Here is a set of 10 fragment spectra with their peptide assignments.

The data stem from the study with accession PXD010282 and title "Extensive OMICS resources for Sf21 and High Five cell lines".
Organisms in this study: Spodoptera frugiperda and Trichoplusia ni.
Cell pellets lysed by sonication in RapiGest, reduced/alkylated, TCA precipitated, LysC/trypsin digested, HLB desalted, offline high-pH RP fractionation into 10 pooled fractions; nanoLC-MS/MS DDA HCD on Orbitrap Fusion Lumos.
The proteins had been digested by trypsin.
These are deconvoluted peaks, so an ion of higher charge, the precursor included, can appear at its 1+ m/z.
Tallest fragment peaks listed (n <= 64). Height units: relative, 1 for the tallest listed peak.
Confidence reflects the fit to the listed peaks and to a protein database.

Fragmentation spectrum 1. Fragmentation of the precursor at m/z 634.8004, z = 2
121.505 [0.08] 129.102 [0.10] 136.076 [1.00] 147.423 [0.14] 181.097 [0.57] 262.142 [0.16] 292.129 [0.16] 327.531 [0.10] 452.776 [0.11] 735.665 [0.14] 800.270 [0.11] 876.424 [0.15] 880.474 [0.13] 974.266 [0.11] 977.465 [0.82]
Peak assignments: y2 +DK 262.14, y7 876.42, y8 +T 977.47, b2 +YQ 292.13, y1-H2O 129.10, imm Y 136.08
Suggested sequence: YQTNMQQLDK
Chance of being right: 90%

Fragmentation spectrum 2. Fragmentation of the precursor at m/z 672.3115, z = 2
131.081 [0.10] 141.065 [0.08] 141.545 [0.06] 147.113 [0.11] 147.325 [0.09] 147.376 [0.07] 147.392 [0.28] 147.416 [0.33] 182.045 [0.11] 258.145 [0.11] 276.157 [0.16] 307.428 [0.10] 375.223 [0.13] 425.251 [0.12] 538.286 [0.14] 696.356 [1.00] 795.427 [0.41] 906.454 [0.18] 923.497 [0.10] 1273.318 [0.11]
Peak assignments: y1 +K 147.11, y2 +E 276.16, y3 +V 375.22, y4 +Y 538.29, y6 +GT 696.36, y7 +V 795.43, y8 +Q 923.50, y2-H2O 258.15, y8-NH3 906.45, b2-H2O 141.07, a2 131.08
Suggested sequence: GTDM[Oxidation]QVGTYVEK
Chance of being right: 99%

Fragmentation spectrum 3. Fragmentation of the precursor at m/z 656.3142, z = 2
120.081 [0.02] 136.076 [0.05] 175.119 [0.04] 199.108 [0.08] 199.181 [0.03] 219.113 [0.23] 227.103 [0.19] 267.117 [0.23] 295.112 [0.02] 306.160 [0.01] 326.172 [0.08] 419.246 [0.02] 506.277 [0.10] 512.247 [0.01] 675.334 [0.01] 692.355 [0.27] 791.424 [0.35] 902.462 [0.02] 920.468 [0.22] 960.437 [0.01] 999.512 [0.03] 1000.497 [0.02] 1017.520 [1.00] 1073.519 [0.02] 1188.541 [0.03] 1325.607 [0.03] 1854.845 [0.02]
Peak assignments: y1 +R 175.12, y2 +M 306.16, y3 +L 419.25, y4 +S 506.28, y5 +W 692.36, y6 +V 791.42, y7 +E 920.47, y8 +P 1017.52, b2 +YM 295.11, y5-NH3 675.33, y7-H2O 902.46, y8-H2O 999.51, y8-NH3 1000.50, a2 267.12, internal-PE-CO 199.11, internal-PE 227.10, internal-PEV 326.17, internal-PEVW 512.25, imm Y 136.08
Suggested sequence: YMPEVWSLMR
Chance of being right: 99%

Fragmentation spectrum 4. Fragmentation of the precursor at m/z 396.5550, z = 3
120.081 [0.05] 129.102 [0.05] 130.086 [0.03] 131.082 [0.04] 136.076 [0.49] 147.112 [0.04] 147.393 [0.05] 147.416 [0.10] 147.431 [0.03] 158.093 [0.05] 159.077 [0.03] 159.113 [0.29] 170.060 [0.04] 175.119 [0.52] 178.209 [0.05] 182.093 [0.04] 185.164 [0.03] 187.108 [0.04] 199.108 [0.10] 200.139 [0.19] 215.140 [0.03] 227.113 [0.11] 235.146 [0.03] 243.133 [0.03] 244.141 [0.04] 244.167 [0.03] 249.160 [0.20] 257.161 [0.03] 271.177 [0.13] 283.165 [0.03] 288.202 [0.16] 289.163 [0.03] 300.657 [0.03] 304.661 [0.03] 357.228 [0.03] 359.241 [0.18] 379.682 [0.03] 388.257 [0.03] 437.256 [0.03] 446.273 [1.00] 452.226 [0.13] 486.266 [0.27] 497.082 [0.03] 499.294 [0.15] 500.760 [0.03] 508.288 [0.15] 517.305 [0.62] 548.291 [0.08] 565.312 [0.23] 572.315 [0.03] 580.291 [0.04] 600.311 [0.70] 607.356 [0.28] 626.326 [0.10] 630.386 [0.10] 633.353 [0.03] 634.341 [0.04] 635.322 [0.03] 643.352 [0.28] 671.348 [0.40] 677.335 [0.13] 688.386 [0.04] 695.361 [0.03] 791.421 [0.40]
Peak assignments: y1 +R 175.12, y2 +L 288.20, y3 +A 359.24, y4 +S 446.27, y5 +A 517.31, b2 +SR 244.14, b3 +L 357.23, b4 +E 486.27, b5 +N 600.31, b5²⁺ 300.66, b6 +A 671.35, y1-NH3 158.09, y2-NH3 271.18, y5-H2O 499.29, b2-NH3 227.11, a5 572.32, a6 643.35, internal-AS-CO 131.08, internal-AS 159.08, internal-LE-CO 215.14, internal-LE 243.13
Suggested sequence: SRLENAASALR
Chance of being right: 99%

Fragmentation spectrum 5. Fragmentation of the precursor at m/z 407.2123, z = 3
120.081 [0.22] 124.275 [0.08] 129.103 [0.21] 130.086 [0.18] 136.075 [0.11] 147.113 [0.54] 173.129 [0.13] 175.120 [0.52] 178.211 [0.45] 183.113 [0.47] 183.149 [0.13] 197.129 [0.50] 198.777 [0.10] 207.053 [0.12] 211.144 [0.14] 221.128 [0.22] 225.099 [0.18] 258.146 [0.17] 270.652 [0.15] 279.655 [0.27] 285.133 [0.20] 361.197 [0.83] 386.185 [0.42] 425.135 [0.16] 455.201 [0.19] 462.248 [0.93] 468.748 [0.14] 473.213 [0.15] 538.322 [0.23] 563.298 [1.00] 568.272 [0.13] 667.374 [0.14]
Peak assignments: y1 +R 175.12, y2 +W 361.20, y3 +T 462.25, y4 +T 563.30, b3 +TFH 386.19, b4 +S 473.21, b4-H2O 455.20, a2 221.13, internal-HS 225.10, imm F 120.08
Suggested sequence: TFHSLATTWR
Chance of being right: 99%

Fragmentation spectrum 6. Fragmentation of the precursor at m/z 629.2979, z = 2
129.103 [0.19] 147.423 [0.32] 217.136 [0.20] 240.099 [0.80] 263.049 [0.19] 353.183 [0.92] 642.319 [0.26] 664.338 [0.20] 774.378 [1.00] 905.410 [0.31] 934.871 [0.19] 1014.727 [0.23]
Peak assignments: y6 774.38, y7 +M 905.41, b2 +[Gln->pyro-Glu]-QQ 240.10, b3 +L 353.18, y1-H2O 129.10, y5-NH3 642.32
Suggested sequence: [Gln->pyro-Glu]-QQLMDQQQQK
Chance of being right: 90%

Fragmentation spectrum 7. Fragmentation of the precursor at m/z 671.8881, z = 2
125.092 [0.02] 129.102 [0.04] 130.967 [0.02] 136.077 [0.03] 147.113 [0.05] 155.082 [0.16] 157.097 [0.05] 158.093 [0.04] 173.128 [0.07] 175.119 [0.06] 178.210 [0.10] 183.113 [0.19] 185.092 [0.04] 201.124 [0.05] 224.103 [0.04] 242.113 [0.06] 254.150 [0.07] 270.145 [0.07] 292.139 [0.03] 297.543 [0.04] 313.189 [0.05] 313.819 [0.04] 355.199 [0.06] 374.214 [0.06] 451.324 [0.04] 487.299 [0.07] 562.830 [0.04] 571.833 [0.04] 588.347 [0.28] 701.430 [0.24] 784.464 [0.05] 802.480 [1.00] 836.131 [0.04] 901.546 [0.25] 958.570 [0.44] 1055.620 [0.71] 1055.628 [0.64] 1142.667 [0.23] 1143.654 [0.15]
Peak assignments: y1 +R 175.12, y3 +AQ 374.21, y4 +L 487.30, y5 +T 588.35, y6 +L 701.43, y7 +T 802.48, y8 +V 901.55, y9 +G 958.57, y10 +P 1055.62, y11²⁺ +S 571.83, b2 +VT 201.12, y1-NH3 158.09, y7-H2O 784.46, y11-H2O²⁺ 562.83, b2-H2O 183.11, b3-H2O 270.15, a2 173.13, internal-GV-CO 129.10, internal-PG 155.08, internal-GV 157.10, internal-SP 185.09, internal-SPG-H2O 224.10, internal-SPG 242.11, internal-PGV 254.15, internal-LAQ 313.19, internal-PGVT 355.20
Suggested sequence: VTSPGVTLTLAQR
Chance of being right: 99%

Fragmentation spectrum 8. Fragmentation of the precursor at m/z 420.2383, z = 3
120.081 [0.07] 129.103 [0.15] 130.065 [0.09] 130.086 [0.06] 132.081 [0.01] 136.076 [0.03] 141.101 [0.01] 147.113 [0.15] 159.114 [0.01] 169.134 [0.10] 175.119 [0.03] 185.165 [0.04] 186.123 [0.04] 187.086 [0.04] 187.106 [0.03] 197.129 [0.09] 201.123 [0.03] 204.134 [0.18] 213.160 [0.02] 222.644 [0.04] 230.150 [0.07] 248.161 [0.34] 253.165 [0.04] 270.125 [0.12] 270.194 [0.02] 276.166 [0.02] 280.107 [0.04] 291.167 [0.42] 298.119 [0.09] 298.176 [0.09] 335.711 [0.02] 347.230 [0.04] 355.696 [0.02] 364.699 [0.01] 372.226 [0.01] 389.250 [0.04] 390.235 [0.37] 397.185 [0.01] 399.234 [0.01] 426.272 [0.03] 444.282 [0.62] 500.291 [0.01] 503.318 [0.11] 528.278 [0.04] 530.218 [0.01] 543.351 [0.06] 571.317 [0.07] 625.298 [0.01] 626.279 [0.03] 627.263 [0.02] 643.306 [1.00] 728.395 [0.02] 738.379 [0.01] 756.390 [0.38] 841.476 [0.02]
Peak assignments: y1 +K 147.11, y2 +G 204.13, y3 +S 291.17, y4 +V 390.24, y5 +I 503.32, b2 +IR 270.19, b3 +E 399.23, b4 +E 528.28, b5 +D 643.31, b6 +L 756.39, y1-H2O 129.10, y1-NH3 130.09, y2-H2O 186.12, y2-NH3 187.11, y4-H2O 372.23, b2-NH3 253.17, b5-H2O 625.30, b5-NH3 626.28, b6-H2O 738.38, a6 728.40, internal-IV-CO 185.17, internal-IV 213.16, internal-REED 530.22
Suggested sequence: IREEDLIVSGK
Chance of being right: 99%

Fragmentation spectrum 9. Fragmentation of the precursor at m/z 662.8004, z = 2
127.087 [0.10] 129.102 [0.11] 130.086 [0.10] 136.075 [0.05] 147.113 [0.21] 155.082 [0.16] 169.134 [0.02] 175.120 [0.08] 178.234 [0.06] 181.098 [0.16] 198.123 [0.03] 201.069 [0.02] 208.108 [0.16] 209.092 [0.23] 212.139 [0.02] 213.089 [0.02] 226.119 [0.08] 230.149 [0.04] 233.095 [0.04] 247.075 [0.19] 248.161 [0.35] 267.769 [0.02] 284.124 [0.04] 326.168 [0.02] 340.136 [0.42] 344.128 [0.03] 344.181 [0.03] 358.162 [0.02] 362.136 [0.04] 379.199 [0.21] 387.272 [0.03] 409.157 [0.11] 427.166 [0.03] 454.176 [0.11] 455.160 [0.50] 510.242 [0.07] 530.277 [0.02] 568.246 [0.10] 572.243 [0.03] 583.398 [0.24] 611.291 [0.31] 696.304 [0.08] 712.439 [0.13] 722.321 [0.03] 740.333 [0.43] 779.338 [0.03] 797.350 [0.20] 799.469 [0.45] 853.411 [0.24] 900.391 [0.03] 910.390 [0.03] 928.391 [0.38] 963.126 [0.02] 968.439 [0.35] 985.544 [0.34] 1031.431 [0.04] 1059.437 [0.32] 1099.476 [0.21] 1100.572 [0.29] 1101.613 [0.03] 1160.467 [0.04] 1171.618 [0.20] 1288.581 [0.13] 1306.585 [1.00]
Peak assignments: y1 +K 147.11, y2 +T 248.16, y3 +M 379.20, y4 +M 510.24, y5 +T 611.29, y6 +E 740.33, y7 +L 853.41, y8 +D 968.44, y9 +M 1099.48, b2 +QP 226.12, y1-H2O 129.10, y1-NH3 130.09, y2-H2O 230.15, y6-H2O 722.32, b2-H2O 208.11, b2-NH3 209.09, b3-NH3 340.14, b4-H2O 454.18, b4-NH3 455.16, b5-NH3 568.25, b6-H2O 696.30, b7-H2O 797.35, b8-H2O 928.39, b9-H2O 1059.44, b10-H2O 1160.47, a2 198.12, internal-TM 233.10, internal-MD 247.08, internal-PMD 344.13, internal-LET 344.18, internal-DLE 358.16, internal-ETM 362.14
Suggested sequence: QPMDLETMMTK
Chance of being right: 99%

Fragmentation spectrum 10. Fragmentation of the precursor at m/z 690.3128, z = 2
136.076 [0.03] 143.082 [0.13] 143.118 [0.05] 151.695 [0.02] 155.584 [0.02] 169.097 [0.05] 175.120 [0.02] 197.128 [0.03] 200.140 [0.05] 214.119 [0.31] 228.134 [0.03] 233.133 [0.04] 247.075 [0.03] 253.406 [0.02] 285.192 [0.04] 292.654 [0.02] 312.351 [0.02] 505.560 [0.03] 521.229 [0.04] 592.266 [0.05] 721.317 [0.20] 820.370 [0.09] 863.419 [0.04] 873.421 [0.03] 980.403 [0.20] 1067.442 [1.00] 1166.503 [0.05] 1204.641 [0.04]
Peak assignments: y1 +R 175.12, y3 +WC[Carbamidomethyl] 521.23, y4 +A 592.27, y5 +E 721.32, y6 +V 820.37, y7 +C[Carbamidomethyl] 980.40, y8 +S 1067.44, y9 +V 1166.50, b2 +AA 143.08, b3 +A 214.12
Suggested sequence: AAAVSC[Carbamidomethyl]VEAWC[Carbamidomethyl]R
Chance of being right: 99%